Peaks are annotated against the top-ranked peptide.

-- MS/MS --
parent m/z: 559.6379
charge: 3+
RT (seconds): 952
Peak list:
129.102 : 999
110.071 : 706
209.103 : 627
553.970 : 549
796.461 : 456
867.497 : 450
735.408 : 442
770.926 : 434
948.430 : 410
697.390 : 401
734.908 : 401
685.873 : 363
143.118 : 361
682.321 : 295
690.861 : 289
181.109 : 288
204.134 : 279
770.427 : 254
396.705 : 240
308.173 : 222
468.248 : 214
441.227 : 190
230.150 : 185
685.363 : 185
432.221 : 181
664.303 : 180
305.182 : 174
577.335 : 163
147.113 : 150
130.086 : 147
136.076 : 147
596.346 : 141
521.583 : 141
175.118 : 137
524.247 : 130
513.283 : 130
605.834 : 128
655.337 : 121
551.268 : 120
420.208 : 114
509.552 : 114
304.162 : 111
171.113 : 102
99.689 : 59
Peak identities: {"y1": 147.113, "y2": 204.134, "y3": 305.182, "y4": 468.248, "y5": 596.346, "y6": 697.390, "y7": 796.461, "y8": 867.497, "y11(2+)": 577.335, "y13(2+)": 685.363, "y14(2+)": 734.908, "y15(2+)": 770.427, "b2": 209.103, "b3": 308.173, "b5": 524.247, "b7": 682.321, "b9(2+)": 441.227, "y1-H2O": 129.102, "y1-NH3": 130.086, "b7-H2O": 664.303, "b8-H2O(2+)": 396.705, "b9-H2O(2+)": 432.221, "a2": 181.109, "parent-NH3(3+)": 553.970, "internal AV-CO": 143.118, "internal AV": 171.113, "internal TK": 230.150, "immonium H": 110.071, "immonium Y": 136.076, "y14(2+) iso1": 735.408, "y15(2+) iso1": 770.926}
First choice: HAVSEGTKAVTKYTGK
Estimated confidence: 0.99
Modified residues: none
Formula: C73H121N21O24
Monoisotopic mass: 1675.8893 Da
Mass error: +1.5 ppm
Backbone bonds with an ion: 13 of 15
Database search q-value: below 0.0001
Neutral mass: 1675.892 Da

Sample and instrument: The specimen is from Toxoplasma gondii ME49. Sample details: strain: ME49; extract: in-gel tryptic digest. Proteins were subjected to digestion with trypsin. Spectra from Orbitrap Eclipse.